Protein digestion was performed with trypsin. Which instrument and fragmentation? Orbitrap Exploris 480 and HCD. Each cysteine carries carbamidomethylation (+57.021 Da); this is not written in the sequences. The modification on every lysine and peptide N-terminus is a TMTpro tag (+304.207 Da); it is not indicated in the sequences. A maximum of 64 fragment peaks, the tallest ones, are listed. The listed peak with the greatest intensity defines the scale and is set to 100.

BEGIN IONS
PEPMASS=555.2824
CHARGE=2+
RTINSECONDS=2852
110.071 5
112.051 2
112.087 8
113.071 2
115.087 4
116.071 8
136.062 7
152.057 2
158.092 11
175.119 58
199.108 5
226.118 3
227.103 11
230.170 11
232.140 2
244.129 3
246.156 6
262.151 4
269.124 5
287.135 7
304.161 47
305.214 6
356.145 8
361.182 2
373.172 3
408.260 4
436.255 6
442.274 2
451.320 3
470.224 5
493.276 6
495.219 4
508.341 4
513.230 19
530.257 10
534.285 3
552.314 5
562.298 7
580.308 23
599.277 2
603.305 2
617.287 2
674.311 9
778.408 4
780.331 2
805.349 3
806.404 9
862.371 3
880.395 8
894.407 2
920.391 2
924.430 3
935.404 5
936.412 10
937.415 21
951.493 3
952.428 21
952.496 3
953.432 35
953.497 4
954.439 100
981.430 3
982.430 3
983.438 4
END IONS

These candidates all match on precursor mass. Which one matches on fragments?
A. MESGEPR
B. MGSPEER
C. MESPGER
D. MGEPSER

B - MGSPEER. Matches (b and y ions) = 3 for A, 9 for B, 6 for C and 7 for D.

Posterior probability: 0.99
Ion assignments: y1 = 175.119 | y2 = 304.161 | y4 = 530.257 | y5 = 617.287 | y6 = 674.311 | b1 = 436.255 | b2 = 493.276 | b3 = 580.308 | b5 = 806.404 | y1-NH3 = 158.092 | y2-NH3 = 287.135 | y4-NH3 = 513.230 | y5-H2O = 599.277 | b3-H2O = 562.298 | a1 = 408.260 | a3 = 552.314 | a5 = 778.408 | internal PEE = 356.145 | imm. R-NH3 = 112.087 | tag ion = 305.214